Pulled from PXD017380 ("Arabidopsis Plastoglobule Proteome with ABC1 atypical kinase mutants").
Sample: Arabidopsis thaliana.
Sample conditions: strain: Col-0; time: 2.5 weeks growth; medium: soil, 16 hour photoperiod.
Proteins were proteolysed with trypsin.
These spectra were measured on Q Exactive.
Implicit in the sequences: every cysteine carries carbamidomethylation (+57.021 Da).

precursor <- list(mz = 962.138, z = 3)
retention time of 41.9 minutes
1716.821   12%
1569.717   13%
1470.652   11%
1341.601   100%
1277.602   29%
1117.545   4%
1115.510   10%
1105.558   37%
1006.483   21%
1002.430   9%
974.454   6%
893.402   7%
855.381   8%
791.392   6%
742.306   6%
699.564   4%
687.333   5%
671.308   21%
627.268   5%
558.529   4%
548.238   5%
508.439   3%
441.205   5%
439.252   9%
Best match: YAAISQDSGLVPIVEPEIM[+15.9949]LDGEHGID (strong, 90%)
Modified residues: oxidation on M19; Neutral mass: 2883.392 Da; Order not fixed by the main ion series: Y1-G9, P12-I13, P16-E17, G22-E23, H24-D27
Marked peaks: y4 (441.205); y6 (627.268); y7 (742.306); y8 (855.381); y9 (1002.430); y10 (1115.510); y12 (1341.601); y12^2+ (671.308); y13 (1470.652); y14 (1569.717); b9 (893.402); b10 (1006.483); b11 (1105.558); y12-CH4SO (1277.602)